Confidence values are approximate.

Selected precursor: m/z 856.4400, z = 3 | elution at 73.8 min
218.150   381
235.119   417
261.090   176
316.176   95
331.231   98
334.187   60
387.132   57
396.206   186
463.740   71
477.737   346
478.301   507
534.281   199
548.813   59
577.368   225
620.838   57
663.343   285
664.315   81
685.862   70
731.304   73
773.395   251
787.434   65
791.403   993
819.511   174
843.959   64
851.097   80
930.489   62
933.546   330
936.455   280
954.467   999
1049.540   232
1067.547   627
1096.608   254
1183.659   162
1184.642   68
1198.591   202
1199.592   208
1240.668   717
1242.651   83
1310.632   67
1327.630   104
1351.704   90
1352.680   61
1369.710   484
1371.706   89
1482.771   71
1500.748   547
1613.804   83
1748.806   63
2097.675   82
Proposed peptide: HPVSLEQYLMEGSYNK(gg)VFLAK (0.99)
Modifications: a diglycine remnant of ubiquitin on K16; Monoisotopic mass: 2566.2890 Da; Mass error: +3.6 ppm; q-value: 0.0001; Order taken from the database: H1-P2, S4-E6, A20-K21
Annotation: 218.150 (y2) | 331.231 (y3) | 478.301 (y4) | 577.368 (y5) | 819.511 (y6) | 933.546 (y7) | 1096.608 (y8) | 548.813 (y8++) | 1183.659 (y9) | 1240.668 (y10) | 620.838 (y10++) | 1369.710 (y11) | 1500.748 (y12) | 235.119 (b2) | 334.187 (b3) | 663.343 (b6) | 791.403 (b7) | 396.206 (b7++) | 954.467 (b8) | 477.737 (b8++) | 1067.547 (b9) | 534.281 (b9++) | 1198.591 (b10) | 1327.630 (b11) | 664.315 (b11++) | 1748.806 (b15) | 1351.704 (y11-H2O) | 1352.680 (y11-NH3) | 316.176 (b3-H2O) | 773.395 (b7-H2O) | 936.455 (b8-H2O) | 1049.540 (b9-H2O) | 261.090 (ME internal) | 1199.592 (b10 13C)

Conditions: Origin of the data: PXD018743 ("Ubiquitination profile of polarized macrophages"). Biological source: Mus musculus. Sample conditions: material: macrophages; treatment: vehicle (PBS); extract: K-ε-GG ubiquitin remnant peptide enrichment. Digestion protease: trypsin. Acquired on Q Exactive with HCD.